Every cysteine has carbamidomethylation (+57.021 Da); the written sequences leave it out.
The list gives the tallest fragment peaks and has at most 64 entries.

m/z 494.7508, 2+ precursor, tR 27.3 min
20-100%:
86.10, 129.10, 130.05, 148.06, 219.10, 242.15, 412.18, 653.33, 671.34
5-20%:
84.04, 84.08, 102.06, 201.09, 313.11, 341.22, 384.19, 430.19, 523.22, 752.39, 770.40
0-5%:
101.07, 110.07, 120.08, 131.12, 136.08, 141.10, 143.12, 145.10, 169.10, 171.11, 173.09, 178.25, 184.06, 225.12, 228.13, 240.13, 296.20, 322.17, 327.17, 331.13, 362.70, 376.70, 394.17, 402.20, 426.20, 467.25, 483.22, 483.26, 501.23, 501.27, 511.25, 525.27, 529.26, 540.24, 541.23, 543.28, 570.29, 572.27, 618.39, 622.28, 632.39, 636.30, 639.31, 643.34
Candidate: IQVN(+0.98)GGTVAE, good
Modifications: deamidation on N4
Elemental formula: C41H69N11O17
Cleavages seen: 6 of 9
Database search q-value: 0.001
Identified fragments: immonium E-H2O = 84.04, immonium L/I = 86.10, immonium Q = 101.07, immonium E = 102.06, y(1)-H2O = 130.05, internal VA-CO = 143.12, y(1) = 148.06, internal VA = 171.11, y(2)-H2O = 201.09, y(2) = 219.10, b(2)-NH3 = 225.12, internal QV = 228.13, b(2) = 242.15, internal N(+0.98)GGT = 331.13, b(3) = 341.22, b(6) = 570.29, a(7) = 643.34, b(7)-H2O = 653.33, b(7) = 671.34, b(8)-H2O = 752.39, b(8) = 770.40

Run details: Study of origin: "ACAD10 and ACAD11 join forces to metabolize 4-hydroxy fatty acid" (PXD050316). The sample is from Homo sapiens. Digestion of the proteins employed Glu-C. Instrument: Orbitrap Fusion Lumos (fragmentation by HCD).